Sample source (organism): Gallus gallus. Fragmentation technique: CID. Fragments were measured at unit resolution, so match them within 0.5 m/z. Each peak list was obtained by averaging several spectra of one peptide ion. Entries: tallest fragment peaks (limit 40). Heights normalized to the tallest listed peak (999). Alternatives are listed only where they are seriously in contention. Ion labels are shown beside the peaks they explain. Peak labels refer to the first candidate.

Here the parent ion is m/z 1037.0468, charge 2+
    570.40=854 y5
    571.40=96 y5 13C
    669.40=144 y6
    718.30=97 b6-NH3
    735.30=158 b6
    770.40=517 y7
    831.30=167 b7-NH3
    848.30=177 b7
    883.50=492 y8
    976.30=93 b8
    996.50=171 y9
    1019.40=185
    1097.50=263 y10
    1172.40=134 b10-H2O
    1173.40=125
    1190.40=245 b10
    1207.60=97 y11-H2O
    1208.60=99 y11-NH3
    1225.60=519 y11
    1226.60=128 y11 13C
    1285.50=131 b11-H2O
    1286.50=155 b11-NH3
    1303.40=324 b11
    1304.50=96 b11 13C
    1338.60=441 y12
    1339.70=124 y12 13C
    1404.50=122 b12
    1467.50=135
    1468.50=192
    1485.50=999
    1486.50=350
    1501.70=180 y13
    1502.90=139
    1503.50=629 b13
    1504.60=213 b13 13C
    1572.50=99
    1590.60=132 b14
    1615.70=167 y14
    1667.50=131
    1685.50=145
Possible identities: {"NDDLNYIQTLLTVSLTLH": "very high"}
Cleavages seen: 11 of 17 | Protein: Vitellogenin-2 (VTG2, P02845) | Location: 387-404 | Organism: Gallus gallus | Order not shown by the fragments: N1-L4, L15-H18